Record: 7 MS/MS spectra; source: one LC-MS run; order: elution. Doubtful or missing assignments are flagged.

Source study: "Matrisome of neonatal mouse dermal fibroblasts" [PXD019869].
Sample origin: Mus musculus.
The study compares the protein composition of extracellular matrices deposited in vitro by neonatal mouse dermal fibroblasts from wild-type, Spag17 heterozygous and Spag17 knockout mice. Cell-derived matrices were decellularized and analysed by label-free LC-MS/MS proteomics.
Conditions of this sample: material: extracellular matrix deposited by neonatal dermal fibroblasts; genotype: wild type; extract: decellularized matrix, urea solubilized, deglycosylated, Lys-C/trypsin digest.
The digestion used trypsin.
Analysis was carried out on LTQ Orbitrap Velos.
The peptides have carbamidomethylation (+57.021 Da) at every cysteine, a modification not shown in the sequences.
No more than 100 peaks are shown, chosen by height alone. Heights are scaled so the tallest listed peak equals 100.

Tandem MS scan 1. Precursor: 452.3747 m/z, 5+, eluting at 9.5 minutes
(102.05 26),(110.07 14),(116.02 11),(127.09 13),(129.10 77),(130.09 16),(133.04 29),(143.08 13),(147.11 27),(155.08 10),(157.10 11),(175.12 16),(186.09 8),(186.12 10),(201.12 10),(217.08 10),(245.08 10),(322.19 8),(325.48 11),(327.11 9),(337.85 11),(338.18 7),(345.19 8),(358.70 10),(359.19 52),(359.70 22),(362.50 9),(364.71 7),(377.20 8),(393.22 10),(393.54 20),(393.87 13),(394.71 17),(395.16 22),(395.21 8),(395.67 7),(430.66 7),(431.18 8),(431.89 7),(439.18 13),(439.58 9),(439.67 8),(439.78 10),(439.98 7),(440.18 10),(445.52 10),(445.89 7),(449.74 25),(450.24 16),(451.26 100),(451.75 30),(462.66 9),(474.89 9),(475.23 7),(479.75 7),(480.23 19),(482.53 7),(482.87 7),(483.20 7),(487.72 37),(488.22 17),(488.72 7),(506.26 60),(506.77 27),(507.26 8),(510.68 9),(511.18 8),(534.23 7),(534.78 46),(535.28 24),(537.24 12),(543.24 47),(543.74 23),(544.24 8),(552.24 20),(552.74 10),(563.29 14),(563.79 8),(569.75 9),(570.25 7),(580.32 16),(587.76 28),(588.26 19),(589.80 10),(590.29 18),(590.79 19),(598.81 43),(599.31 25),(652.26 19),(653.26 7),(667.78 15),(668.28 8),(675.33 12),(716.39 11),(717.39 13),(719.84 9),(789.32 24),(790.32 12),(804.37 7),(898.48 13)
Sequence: M(ox)CKDEDECAEGKHDCTEK
Chance of being right: 99%
Bonds covered: 9 of 17
From protein: Fibrillin-1 (Fbn1, Q61554)
Fragment annotation:
147.11: y1
377.20: y3
537.24: y4
652.26: y5
789.32: y6
395.16: y6++
487.72: y8++
325.48: y8+++
552.24: y9++
587.76: y10++
667.78: y11++
445.52: y11+++
462.66: b7++
129.10: y1-H2O
130.09: y1-NH3
359.19: y3-H2O
543.24: y9-H2O++
439.58: p-CH4SO^5
102.05: E immonium
110.07: H immonium
133.04: C(cam) immonium
395.67: y6++ M+1
439.78: p-CH4SO^5 M+1
439.98: p-CH4SO^5 M+2
440.18: p-CH4SO^5 M+3
488.22: y8++ M+1
488.72: y8++ M+2
543.74: y9-H2O++ M+1
544.24: y9-H2O++ M+2
552.74: y9++ M+1
588.26: y10++ M+1
653.26: y5 M+1
668.28: y11++ M+1
790.32: y6 M+1

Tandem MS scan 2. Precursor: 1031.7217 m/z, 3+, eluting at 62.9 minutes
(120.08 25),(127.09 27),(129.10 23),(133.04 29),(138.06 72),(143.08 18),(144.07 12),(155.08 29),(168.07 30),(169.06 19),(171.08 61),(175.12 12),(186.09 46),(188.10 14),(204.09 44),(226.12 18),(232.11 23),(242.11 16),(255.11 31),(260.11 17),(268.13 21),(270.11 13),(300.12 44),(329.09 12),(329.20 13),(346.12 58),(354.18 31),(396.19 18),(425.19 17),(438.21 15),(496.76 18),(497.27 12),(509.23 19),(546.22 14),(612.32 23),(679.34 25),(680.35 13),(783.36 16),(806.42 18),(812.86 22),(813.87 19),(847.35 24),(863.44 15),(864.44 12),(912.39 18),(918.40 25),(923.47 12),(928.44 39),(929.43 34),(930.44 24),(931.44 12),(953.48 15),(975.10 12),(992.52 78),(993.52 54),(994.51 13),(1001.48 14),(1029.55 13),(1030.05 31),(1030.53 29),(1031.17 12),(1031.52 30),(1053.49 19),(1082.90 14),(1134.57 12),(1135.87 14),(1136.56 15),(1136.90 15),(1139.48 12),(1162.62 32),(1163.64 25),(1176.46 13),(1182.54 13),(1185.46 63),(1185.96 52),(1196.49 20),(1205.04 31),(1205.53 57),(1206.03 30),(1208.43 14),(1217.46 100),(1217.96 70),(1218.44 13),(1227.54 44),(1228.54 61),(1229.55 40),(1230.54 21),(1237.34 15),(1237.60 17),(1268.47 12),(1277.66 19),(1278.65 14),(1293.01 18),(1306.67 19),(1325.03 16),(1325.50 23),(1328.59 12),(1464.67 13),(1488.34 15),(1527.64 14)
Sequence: GQCVNTPGDFECKCDEGYESGFMM(ox)MK
Chance of being right: 50%
Alternative assignments: GQCVNTPGDFECKCDEGYESGFMMM(ox)K - 40%; other - 10%
The site of the modification is ambiguous.
From protein: Fibrillin-1 (Fbn1, Q61554)
Fragment annotation, assuming the first:
425.19: y3
847.35: y7
1139.48: y9
1196.49: y10
1325.50: y11
1082.90: y17++
1217.46: y20++
1325.03: y22++
186.09: b2
346.12: b3
129.10: y1-H2O
270.11: y4-NH3++
912.39: y8-CH4SO
1185.46: y20-CH4SO++
1208.43: y20-H2O++
1293.01: y22-CH4SO++
169.06: b2-NH3
329.09: b3-NH3
120.08: F immonium
133.04: C(cam) immonium
1185.96: y20-CH4SO++ M+1
1217.96: y20++ M+1

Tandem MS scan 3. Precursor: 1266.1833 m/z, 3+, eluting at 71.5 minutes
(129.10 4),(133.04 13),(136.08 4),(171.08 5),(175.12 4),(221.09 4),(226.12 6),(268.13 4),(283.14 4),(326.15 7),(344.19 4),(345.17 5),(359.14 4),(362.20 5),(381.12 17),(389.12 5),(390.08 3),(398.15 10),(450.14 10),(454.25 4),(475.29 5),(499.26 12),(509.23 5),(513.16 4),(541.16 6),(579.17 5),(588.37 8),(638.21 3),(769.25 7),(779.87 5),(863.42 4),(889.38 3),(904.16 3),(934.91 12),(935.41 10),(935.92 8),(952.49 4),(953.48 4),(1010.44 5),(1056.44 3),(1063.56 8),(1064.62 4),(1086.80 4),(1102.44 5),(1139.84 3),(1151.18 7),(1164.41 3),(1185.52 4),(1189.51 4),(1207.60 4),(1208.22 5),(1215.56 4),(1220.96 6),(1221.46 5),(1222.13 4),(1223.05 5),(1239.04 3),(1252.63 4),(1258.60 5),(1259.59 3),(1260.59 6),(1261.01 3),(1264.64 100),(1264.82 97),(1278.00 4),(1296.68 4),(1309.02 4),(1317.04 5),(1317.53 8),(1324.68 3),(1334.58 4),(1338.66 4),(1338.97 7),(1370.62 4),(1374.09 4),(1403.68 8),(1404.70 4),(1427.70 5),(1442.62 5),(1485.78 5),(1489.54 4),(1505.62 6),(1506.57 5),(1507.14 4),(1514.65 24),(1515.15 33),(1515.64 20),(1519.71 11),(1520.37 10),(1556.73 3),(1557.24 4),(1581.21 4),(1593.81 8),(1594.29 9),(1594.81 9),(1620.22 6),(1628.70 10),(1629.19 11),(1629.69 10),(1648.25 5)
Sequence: YGCCPMPNAICCSDHLHCCPQDTVCDLIQSK
Chance of being right: 90%
Bonds covered: 12 of 30
From protein: Progranulin (Grn, P28798)
Fragment annotation:
362.20: y3
475.29: y4
588.37: y5
863.42: y7
1063.56: y9
1403.68: y12
1317.04: y21++
1514.65: y25++
1628.70: y27++
221.09: b2
381.12: b3
541.16: b4
638.21: b5
769.25: b6
129.10: y1-H2O
344.19: y3-H2O
345.17: y3-NH3
1505.62: y25-H2O++
513.16: a4
283.14: internal PNA
133.04: C(cam) immonium
136.08: Y immonium
1515.15: y25++ M+1
1515.64: y25++ M+2
1629.19: y27++ M+1
1629.69: y27++ M+2

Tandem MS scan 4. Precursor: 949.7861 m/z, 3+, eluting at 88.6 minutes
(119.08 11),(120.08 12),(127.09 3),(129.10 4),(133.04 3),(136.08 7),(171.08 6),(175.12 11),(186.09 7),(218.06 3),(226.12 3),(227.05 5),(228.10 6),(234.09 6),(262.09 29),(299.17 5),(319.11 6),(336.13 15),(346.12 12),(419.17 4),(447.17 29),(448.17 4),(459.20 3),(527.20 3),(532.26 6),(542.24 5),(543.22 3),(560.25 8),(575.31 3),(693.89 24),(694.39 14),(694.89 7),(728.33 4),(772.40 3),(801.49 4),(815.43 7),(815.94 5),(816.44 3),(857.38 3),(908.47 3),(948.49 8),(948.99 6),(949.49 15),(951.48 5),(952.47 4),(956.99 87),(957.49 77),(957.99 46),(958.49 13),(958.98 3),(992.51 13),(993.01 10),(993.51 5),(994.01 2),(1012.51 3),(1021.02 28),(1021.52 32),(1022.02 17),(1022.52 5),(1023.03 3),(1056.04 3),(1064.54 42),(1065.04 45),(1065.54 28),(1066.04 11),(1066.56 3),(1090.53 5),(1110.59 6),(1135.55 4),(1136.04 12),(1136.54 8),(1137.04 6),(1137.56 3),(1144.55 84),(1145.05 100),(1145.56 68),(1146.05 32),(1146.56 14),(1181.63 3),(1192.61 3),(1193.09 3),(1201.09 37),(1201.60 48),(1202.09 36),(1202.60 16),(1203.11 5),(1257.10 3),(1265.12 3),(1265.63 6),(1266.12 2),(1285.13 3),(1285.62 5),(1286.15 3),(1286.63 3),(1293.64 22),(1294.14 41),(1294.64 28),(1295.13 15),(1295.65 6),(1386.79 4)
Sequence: TCGQICSGAPGEQDSRVNEILSALER
Chance of being right: 99%
Bonds covered: 14 of 25
From protein: EMILIN-1 (Emilin1, Q99K41)
Fragment annotation:
175.12: y1
575.31: y5
801.49: y7
693.89: y12++
815.43: y14++
908.47: y16++
956.99: y17++
992.51: y18++
1021.02: y19++
1064.54: y20++
1144.55: y21++
1201.09: y22++
1265.12: y23++
1293.64: y24++
262.09: b2
319.11: b3
447.17: b4
560.25: b5
1012.51: y19-NH3++
1135.55: y21-H2O++
1136.04: y21-NH3++
1285.13: y24-NH3++
542.24: b5-H2O
543.22: b5-NH3
234.09: a2
419.17: a4
532.26: a5
186.09: internal GQ
218.06: internal CG
226.12: internal GAP
299.17: internal GQI
346.12: internal CGQ
459.20: internal CGQI
133.04: C(cam) immonium
448.17: b4 M+1
694.39: y12++ M+1
694.89: y12++ M+2
815.94: y14++ M+1
816.44: y14++ M+2
957.49: y17++ M+1
957.99: y17++ M+2
958.49: y17++ M+3
993.01: y18++ M+1
993.51: y18++ M+2
994.01: y18++ M+3
1021.52: y19++ M+1
1022.02: y19++ M+2
1022.52: y19++ M+3
1065.04: y20++ M+1
1065.54: y20++ M+2
1066.04: y20++ M+3
1136.54: y21-NH3++ M+1
1137.04: y21-NH3++ M+2
1145.05: y21++ M+1
1145.56: y21++ M+2
1146.05: y21++ M+3
1201.60: y22++ M+1
1202.09: y22++ M+2
1202.60: y22++ M+3
1265.63: y23++ M+1
1266.12: y23++ M+2
1285.62: y24-NH3++ M+1
1294.14: y24++ M+1
1294.64: y24++ M+2
1295.13: y24++ M+3

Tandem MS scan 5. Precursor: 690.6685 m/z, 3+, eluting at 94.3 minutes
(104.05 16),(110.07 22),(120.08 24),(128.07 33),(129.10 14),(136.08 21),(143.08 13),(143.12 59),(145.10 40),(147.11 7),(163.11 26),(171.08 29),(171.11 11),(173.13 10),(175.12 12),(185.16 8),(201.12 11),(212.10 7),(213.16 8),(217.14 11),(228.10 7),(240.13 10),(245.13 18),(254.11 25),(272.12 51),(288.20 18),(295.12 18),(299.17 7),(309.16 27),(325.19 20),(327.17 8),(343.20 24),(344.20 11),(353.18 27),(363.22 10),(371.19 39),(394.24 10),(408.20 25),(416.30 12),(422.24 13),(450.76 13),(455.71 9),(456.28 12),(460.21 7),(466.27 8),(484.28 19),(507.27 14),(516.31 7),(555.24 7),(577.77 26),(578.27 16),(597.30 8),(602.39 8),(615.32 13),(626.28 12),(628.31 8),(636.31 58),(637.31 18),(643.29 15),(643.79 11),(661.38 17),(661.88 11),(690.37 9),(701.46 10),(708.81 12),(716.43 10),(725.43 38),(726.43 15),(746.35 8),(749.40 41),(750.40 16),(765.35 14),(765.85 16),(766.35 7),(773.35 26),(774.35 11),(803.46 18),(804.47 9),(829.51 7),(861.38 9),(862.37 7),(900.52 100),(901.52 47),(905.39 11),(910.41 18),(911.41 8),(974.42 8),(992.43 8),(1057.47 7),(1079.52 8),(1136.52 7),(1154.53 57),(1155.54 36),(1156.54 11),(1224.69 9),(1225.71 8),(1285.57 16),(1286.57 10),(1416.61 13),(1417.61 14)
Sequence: GLP(ox)GTVIMMPFHFASSSM(ox)K
Chance of being right: 99%
Bonds covered: 11 of 18
From protein: Collagen type V alpha 3 chain (Col5a3, Q9JLI2)
Fragment annotation:
147.11: y1
555.24: y5
626.28: y6
773.35: y7
910.41: y8
455.71: y8++
1057.47: y9
1154.53: y10
577.77: y10++
1285.57: y11
643.29: y11++
1416.61: y12
708.81: y12++
765.35: y13++
171.11: b2
129.10: y1-H2O
1136.52: y10-H2O
143.12: a2
254.11: internal P(ox)GT-H2O
272.12: internal P(ox)GT
344.20: internal VIM
371.19: internal P(ox)GTV
484.28: internal P(ox)GTVI
615.32: internal P(ox)GTVIM
104.05: M immonium
110.07: H immonium
120.08: F immonium
578.27: y10++ M+1
643.79: y11++ M+1
765.85: y13++ M+1
766.35: y13++ M+2
774.35: y7 M+1
911.41: y8 M+1
1155.54: y10 M+1
1156.54: y10 M+2
1286.57: y11 M+1
1417.61: y12 M+1

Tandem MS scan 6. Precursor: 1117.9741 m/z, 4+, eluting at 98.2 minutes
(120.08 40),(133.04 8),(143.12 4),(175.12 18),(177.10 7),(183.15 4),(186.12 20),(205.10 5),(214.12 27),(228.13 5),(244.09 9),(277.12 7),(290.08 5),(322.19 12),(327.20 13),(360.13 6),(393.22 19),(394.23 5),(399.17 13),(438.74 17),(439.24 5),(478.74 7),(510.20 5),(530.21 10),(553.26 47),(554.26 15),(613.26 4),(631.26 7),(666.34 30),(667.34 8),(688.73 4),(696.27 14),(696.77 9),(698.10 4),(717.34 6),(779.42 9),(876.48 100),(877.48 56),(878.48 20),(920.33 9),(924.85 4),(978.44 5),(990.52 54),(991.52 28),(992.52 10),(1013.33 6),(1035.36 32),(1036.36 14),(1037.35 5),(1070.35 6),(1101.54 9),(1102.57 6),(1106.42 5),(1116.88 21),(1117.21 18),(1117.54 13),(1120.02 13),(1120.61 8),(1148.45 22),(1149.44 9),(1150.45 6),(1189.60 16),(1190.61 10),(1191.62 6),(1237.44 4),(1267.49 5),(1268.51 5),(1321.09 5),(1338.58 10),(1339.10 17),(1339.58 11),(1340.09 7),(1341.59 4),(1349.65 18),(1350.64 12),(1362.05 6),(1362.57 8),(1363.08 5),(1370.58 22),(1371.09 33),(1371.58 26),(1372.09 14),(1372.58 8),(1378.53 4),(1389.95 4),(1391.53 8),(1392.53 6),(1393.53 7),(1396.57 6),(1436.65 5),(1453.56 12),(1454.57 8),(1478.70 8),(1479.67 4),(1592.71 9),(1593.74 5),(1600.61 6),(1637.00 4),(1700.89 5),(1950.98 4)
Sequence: NVIGGFECTCEEGFEPGPMM(ox)TCEDINECAQNPLLCAFR
Chance of being right: 45%
Alternative assignments: NVIGGFECTCEEGFEPGPM(ox)MTCEDINECAQNPLLCAFR - 45%; other - 10%
The site of the modification is ambiguous.
From protein: Fibrillin-1 (Fbn1, Q61554)
Fragment annotation, assuming the first:
175.12: y1
322.19: y2
393.22: y3
553.26: y4
666.34: y5
779.42: y6
876.48: y7
438.74: y7++
990.52: y8
1189.60: y10
1349.65: y11
1478.70: y12
1592.71: y13
1370.58: y23++
214.12: b2
327.20: b3
717.34: b7
978.44: b9
1267.49: b11
1396.57: b12
1453.56: b13
1600.61: b14
1101.54: y9-NH3
1338.58: y23-CH4SO++
1362.05: y23-NH3++
1378.53: b12-H2O
186.12: a2
177.10: internal GF-CO
205.10: internal GF
228.13: internal IN
244.09: internal NE
277.12: internal FE
290.08: internal EC
360.13: internal CAQ
530.21: internal PGPMM(ox)
631.26: internal PGPMM(ox)T
120.08: F immonium
133.04: C(cam) immonium
394.23: y3 M+1
439.24: y7++ M+1
554.26: y4 M+1
667.34: y5 M+1
877.48: y7 M+1
878.48: y7 M+2
991.52: y8 M+1
992.52: y8 M+2
1190.61: y10 M+1
1191.62: y10 M+2
1371.09: y23++ M+1
1371.58: y23++ M+2
1372.09: y23++ M+3
1454.57: b13 M+1

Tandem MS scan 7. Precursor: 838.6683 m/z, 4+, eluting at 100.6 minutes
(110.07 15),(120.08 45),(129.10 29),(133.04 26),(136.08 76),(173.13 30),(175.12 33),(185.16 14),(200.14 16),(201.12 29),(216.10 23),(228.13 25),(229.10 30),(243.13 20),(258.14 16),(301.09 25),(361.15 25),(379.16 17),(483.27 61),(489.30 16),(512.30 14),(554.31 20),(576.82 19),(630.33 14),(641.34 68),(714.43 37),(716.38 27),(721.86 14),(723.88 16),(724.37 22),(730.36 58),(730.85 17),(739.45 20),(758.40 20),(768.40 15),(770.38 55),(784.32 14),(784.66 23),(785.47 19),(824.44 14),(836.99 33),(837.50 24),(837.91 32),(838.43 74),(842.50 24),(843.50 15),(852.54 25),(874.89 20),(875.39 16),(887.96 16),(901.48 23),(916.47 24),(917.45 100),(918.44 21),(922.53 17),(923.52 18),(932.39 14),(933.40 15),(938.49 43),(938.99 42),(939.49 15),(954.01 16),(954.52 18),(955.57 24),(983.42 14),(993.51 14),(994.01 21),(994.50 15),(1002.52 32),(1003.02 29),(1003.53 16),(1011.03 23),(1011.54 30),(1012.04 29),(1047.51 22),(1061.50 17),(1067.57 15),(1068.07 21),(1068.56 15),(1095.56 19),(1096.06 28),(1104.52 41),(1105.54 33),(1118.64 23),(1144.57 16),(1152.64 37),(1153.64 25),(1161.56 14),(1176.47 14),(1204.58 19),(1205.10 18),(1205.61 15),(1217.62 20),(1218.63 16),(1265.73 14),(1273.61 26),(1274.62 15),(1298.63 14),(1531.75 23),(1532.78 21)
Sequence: RMTQLQGTMGLGNAIEYTIENIFESAPNPR
Chance of being right: 99%
Bonds covered: 17 of 29
From protein: Collagen alpha-3(VI) chain (Col6a3, E9PWQ3)
Fragment annotation:
175.12: y1
483.27: y4
554.31: y5
641.34: y6
770.38: y7
917.45: y8
1144.57: y10
1273.61: y11
1532.78: y28++
630.33: b5
758.40: b6
916.47: b8
1047.51: b9
1104.52: b10
1217.62: b11
730.36: b14++
1161.56: b21++
721.86: b14-NH3++
1095.56: b20-H2O++
1531.75: b28-H2O++
228.13: internal GLG
361.15: internal MTQ
120.08: F immonium
136.08: Y immonium
1096.06: b20-H2O++ M+1
1218.63: b11 M+1
1274.62: y11 M+1